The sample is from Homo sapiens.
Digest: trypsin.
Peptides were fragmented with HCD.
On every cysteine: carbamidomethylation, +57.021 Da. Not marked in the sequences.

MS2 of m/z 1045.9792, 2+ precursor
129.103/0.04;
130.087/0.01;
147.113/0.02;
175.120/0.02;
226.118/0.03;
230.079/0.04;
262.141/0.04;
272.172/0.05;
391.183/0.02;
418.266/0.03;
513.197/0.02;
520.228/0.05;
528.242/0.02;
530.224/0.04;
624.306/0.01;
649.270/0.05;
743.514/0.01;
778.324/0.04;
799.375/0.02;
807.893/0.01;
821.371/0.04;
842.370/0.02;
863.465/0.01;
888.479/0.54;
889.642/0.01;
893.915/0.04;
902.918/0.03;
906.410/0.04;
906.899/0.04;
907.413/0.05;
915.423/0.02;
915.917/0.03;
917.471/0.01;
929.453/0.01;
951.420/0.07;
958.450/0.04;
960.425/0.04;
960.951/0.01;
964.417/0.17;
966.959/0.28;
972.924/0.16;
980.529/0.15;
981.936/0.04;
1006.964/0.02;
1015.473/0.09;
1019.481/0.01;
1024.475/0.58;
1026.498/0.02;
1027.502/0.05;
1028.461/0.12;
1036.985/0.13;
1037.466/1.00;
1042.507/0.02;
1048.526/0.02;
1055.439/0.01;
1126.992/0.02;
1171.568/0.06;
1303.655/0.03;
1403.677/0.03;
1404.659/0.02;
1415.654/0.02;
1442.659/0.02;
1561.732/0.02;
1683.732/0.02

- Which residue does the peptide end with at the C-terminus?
  Lysine, symbol K.

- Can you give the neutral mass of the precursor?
  2089.944 Da, which is the difference m/z − 1.00728 multiplied by 2.

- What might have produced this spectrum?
  (carb)-DKQDEEQRLKEEEEDK
Conf.: 99%
Not ruled out: nothing close

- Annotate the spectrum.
  129.103  y1-H2O
130.087  y1-NH3
147.113  y1
262.141  y2
391.183  y3
513.197  b4-NH3
520.228  y4
530.224  b4
649.270  y5
778.324  y6
842.370  b13-NH3^2
893.915  y14-H2O^2
902.918  y14^2
906.410  y7
906.899  b14-NH3^2
907.413  y7 M+1
915.423  b14^2
915.917  b14^2 M+1
958.450  y15-NH3^2
964.417  b15-NH3^2
966.959  y15^2
972.924  b15^2
1019.481  y8
1036.985  precursor-H2O^2
1037.466  precursor-NH3^2
1055.439  b8-NH3
1303.655  y10
1415.654  y11-NH3
1561.732  y12
1683.732  b13-NH3

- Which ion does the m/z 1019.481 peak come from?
  The peak at m/z 1019.481 is y8: the last 8 residues (LKEEEEDK), charge 1+.